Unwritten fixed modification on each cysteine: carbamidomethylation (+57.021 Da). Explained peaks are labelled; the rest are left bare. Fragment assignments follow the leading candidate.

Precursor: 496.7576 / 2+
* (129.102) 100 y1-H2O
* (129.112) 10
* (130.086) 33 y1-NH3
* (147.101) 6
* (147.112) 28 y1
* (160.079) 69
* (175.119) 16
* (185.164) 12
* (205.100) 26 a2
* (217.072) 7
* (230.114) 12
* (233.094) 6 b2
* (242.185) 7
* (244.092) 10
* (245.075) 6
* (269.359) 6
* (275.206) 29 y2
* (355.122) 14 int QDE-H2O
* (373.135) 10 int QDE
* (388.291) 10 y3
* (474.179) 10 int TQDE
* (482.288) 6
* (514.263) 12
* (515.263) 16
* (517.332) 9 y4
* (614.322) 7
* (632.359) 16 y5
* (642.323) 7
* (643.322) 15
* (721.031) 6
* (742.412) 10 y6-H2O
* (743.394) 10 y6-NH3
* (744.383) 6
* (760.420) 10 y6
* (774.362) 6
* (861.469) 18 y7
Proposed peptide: MTQDELKK, 0.99
Modified residues: none | Formula: C41H73N11O15S | Calculated monoisotopic mass: 991.5008 Da | Mass error: -0.2 ppm | Share of listed intensity explained: 59% | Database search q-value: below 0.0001 | Protein's organism: Proteus mirabilis | Residues whose order the peaks leave open: none

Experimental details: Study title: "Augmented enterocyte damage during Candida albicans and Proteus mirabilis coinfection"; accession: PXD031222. The study's record names Candida albicans and Proteus mirabilis HI4320. The sample: strain: HI4320; medium: KBM cell culture medium; treatment: none (unconditioned medium); time: 5 h. Protease: trypsin. Acquisition was done on Q Exactive HF.